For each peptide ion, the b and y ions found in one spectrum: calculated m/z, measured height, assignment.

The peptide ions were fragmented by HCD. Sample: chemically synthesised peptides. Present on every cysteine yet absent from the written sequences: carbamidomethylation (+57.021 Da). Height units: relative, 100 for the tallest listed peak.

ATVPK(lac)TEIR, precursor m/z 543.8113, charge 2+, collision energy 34
	173.092 : 9 <b_2>
	175.119 : 6 <y_1>
	288.203 : 11 <y_2>
	359.708 : 1 <y_5++>
	408.235 : 65 <y_6++>
	417.246 : 1 <y_3>
	457.769 : 4 <y_7++>
	518.293 : 12 <y_4>
	718.409 : 12 <y_5>
	815.462 : 100 <y_6>
	914.531 : 9 <y_7>
	1015.578 : 1 <y_8>

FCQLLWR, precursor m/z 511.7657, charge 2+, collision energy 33
	175.119 : 19 <y_1>
	308.106 : 23 <b_2>
	361.198 : 26 <y_2>
	436.165 : 7 <b_3>
	438.231 : 4 <y_6++>
	474.282 : 33 <y_3>
	549.249 : 2 <b_4>
	587.366 : 48 <y_4>
	662.333 : 1 <b_5>
	715.425 : 100 <y_5>
	848.412 : 1 <b_6>
	875.456 : 43 <y_6>

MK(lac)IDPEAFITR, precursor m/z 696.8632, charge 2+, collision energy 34
	175.119 : 6 <y_1>
	276.167 : 2 <y_2>
	332.164 : 40 <b_2>
	389.251 : 2 <y_3>
	417.229 : 2 <y_7++>
	445.248 : 6 <b_3>
	536.319 : 3 <y_4>
	559.284 : 1 <b_9++>
	560.275 : 2 <b_4>
	607.356 : 10 <y_5>
	631.343 : 1 <y_10++>
	736.399 : 2 <y_6>
	833.452 : 100 <y_7>
	857.407 : 1 <b_7>
	948.479 : 31 <y_8>
	1061.563 : 37 <y_9>
	1261.679 : 3 <y_10>